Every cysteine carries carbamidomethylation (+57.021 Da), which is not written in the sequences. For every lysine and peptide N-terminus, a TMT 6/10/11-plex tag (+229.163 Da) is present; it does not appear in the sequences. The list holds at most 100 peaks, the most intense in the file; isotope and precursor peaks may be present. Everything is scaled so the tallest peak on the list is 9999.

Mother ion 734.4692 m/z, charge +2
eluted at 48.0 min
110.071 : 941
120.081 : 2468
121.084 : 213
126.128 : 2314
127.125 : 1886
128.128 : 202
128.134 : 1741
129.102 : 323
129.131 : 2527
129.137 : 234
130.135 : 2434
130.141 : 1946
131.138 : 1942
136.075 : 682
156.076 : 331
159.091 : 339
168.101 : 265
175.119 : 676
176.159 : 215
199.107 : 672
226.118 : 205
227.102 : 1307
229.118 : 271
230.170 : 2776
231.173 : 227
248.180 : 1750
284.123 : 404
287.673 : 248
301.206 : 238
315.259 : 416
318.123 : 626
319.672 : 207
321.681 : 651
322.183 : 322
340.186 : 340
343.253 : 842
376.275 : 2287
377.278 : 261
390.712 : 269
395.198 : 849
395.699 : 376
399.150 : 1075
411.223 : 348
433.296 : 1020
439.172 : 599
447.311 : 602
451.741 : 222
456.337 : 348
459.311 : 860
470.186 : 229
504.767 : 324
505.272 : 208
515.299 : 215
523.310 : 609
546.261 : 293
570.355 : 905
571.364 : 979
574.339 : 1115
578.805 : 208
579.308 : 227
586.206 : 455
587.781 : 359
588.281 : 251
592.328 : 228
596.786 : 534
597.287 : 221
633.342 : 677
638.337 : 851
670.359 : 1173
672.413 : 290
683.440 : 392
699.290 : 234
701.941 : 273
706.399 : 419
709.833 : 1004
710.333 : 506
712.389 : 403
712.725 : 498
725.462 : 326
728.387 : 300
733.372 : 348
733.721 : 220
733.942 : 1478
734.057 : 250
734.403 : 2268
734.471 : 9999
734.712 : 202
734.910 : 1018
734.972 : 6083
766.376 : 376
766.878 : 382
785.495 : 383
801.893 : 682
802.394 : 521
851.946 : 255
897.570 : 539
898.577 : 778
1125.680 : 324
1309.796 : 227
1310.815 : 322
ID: ILDTLLHGK
Estimated confidence: 99%
Elemental formula: C62[13C]8H120N14[15N]2O17
Intensity explained: 54%
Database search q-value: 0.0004
From protein: Endolytic murein transglycosylase (mltG, A0ABX6NL25)
Species: Oceanidesulfovibrio marinus
Stretches of unproven order: none
Identified fragments:
110.071 → Imm-H
126.128 → tag reporter
127.125 → tag reporter
128.128 → tag reporter
128.134 → tag reporter
129.131 → tag reporter
129.137 → tag reporter
130.135 → tag reporter
130.141 → tag reporter
131.138 → tag reporter
230.170 → cleaved tag
231.173 → cleaved tag iso1
315.259 → a1
343.253 → b1
376.275 → y1
377.278 → y1 iso1
433.296 → y2
456.337 → b2
570.355 → y3
571.364 → b3
672.413 → b4
683.440 → y4
725.462 → precursor-H2O^2
734.471 → precursor^2
734.972 → precursor^2 iso1
785.495 → b5
897.570 → y6
898.577 → b6
1125.680 → y8

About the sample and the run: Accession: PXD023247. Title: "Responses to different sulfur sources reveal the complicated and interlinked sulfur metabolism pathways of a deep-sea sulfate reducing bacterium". The sample derives from Oceanidesulfovibrio marinus. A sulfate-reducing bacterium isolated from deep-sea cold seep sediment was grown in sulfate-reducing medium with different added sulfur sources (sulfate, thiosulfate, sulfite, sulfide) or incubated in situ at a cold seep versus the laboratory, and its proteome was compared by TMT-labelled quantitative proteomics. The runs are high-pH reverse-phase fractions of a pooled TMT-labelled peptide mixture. Sample details: run type: fraction series; strain: CS1; material: cells. The protein sample was treated with trypsin for digestion. Peptides were fragmented with HCD and the spectra were recorded on Q Exactive Plus.